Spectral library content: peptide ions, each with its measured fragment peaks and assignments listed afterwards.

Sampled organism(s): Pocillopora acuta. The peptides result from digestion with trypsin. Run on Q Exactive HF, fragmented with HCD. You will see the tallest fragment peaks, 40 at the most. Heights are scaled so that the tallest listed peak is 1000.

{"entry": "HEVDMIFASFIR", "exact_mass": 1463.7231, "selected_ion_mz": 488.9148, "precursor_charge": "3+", "peakList": [[102.06, 66, "immonium E"], [104.05, 113, "immonium M"], [104.07, 105], [110.07, 209, "immonium H"], [120.08, 1000, "immonium F"], [122.08, 128], [129.10, 253], [130.09, 53], [132.10, 70], [136.08, 174], [147.11, 107], [173.13, 102], [175.12, 220, "y1"], [191.12, 54], [199.18, 63], [201.12, 177, "int(EV-CO)"], [229.12, 72, "int(EV)"], [233.16, 69, "int(IF-CO)"], [235.11, 77, "int(SF)"], [251.07, 288], [261.16, 50, "int(IF)"], [267.11, 125, "b2"], [271.18, 49, "y2-NH3"], [274.19, 211], [288.20, 61, "y2"], [304.10, 114], [377.14, 92], [419.00, 49], [435.27, 74, "y3"], [470.28, 77], [481.20, 234, "b4"], [522.30, 274, "y4"], [536.24, 77], [584.25, 56, "a5"], [593.34, 305, "y5"], [601.31, 78], [612.24, 373, "b5"], [697.33, 52, "a6"], [725.33, 190, "b6"], [740.41, 419, "y6"]]}
Match confidence: confident

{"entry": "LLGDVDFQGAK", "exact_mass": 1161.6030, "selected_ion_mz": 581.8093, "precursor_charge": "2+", "peakList": [[84.05, 97, "immonium Q-NH3"], [84.08, 190, "immonium K-NH3"], [86.10, 1000, "immonium L/I"], [87.06, 46], [88.04, 43, "immonium D"], [101.07, 61, "immonium Q"], [102.06, 90], [110.07, 149], [120.08, 200, "immonium F"], [129.10, 282, "y1-H2O"], [130.09, 59, "y1-NH3"], [133.04, 34], [136.08, 202], [143.12, 40], [147.11, 100, "y1"], [157.13, 59], [173.13, 40], [175.12, 80], [183.11, 30], [185.13, 29], [185.16, 37], [187.11, 29], [197.13, 29], [199.18, 319, "a2"], [201.12, 53, "y2-NH3"], [215.14, 62], [227.18, 86, "b2"], [243.13, 33], [251.07, 37], [275.17, 43, "y3"], [283.10, 63], [379.20, 45], [397.21, 62], [550.30, 51, "y5"], [665.33, 66, "y6"], [756.40, 30], [764.39, 54, "y7"], [795.41, 30], [936.44, 263, "y9"], [1049.53, 42, "y10"]]}
Match confidence: confident

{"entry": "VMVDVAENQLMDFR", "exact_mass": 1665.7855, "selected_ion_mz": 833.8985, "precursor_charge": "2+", "peakList": [[120.08, 1000, "immonium F"], [129.10, 869], [130.09, 176], [136.08, 882], [147.11, 333], [155.12, 404], [159.09, 406], [171.11, 175, "int(VA)"], [173.13, 256], [175.12, 522, "y1"], [183.11, 222], [183.15, 244], [187.11, 222, "int(VD-CO)"], [199.18, 229], [200.14, 280], [201.12, 467], [203.12, 783, "a2"], [211.14, 178], [215.10, 224, "int(VD)"], [228.13, 198], [231.12, 830, "b2"], [242.15, 238, "int(QL)"], [282.18, 173], [288.20, 415], [314.17, 267, "int(VDV)"], [322.19, 770, "y2"], [346.14, 207, "int(MVD)"], [391.24, 233], [445.21, 330, "b4"], [816.46, 864], [923.44, 361, "y7"], [929.48, 209], [966.46, 182], [972.55, 198], [1052.48, 409, "y8"], [1087.58, 215], [1123.52, 763, "y9"], [1222.59, 233, "y10"], [1337.62, 407, "y11"], [1436.68, 250, "y12"]]}
Match confidence: confident